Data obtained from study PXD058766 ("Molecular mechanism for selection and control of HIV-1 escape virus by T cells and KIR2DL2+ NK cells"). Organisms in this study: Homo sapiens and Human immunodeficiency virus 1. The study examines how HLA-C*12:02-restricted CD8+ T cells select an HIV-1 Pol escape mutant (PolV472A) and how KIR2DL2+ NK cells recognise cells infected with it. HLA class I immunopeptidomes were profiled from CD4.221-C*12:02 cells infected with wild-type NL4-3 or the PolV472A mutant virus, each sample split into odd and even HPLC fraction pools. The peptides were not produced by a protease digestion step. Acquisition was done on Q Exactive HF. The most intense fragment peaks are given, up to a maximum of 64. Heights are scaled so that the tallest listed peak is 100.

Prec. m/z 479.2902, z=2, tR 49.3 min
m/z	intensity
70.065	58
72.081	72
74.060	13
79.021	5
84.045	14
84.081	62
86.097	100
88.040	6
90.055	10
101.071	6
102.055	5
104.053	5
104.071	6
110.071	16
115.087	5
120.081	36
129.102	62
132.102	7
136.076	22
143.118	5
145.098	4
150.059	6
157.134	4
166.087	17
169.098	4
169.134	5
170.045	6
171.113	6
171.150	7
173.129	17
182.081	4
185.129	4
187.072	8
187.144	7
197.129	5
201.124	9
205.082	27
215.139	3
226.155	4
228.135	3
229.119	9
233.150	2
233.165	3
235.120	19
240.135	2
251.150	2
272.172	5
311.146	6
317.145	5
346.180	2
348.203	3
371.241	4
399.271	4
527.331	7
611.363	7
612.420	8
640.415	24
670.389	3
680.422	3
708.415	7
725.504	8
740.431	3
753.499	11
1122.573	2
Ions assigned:
90.055	y1
205.082	y2
527.331	b5
640.415	b6
753.499	b7
187.072	y2-H2O
171.150	a2
612.420	a6
725.504	a7
72.081	V immonium
74.060	T immonium
86.097	L/I immonium
88.040	D immonium
Proposed peptide: VVRTALLDA - 0.50; or LGVTRLLDA - 0.45
More than one sequence is compatible with the scan.